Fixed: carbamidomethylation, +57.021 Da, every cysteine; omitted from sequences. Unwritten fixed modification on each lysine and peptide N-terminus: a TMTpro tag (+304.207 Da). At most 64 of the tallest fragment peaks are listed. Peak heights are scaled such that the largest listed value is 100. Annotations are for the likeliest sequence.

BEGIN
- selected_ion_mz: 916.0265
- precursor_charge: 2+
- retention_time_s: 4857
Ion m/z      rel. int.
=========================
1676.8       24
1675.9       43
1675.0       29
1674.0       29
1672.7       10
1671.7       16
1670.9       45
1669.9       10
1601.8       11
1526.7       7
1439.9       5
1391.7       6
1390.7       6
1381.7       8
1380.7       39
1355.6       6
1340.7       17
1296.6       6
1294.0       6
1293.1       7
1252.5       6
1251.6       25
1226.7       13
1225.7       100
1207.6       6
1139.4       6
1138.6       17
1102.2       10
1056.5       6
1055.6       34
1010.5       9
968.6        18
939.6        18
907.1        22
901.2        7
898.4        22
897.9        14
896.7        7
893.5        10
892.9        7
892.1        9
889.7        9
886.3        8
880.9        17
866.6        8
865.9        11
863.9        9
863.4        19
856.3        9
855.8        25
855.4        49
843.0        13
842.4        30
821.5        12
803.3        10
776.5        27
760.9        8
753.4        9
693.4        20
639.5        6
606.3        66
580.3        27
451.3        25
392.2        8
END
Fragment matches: 451.3: y1 +K | 580.3: y2 +E | 693.4: y3 +L | 821.5: y4 +Q | 968.6: y5 +F | 1055.6: y6 +S | 1225.7: y8 +GL | 1340.7: y9 +D | 1439.9: y10 +V | 392.2: b1 +S | 606.3: b3 +VD | 776.5: b5 +GL | 863.4: b6 +S | 1010.5: b7 +F | 1138.6: b8 +Q | 1251.6: b9 +L | 1380.7: b10 +E | 1207.6: y8-H2O | 907.1: parent-H2O 2+ | 1056.5: y6 isotope | 1139.4: b8 isotope | 1226.7: y8 isotope | 1252.5: b9 isotope | 1381.7: b10 isotope
Candidates, best first:
1. SVDGLSFQLEK, probability 0.99
Modified residues: only the fixed ones
Monoisotopic mass: 1830.0384 Da
Precursor error: +0.0 ppm
Bonds covered: 9 of 10
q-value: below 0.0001
From protein: Methionine ABC transporter ATP-binding protein (KY5_5632, A0A291QFT4)
Location: 44-54
Observed mass: 1830.038 Da

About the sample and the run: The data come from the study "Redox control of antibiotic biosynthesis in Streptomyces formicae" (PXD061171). Sample organism: Streptomyces formicae. Sample details: material: whole-cell biomass; medium: SFM agar; time: 5 days growth. enzyme=trypsin. Acquired on Orbitrap Eclipse with CID. Fragment tolerance: 0.5 m/z.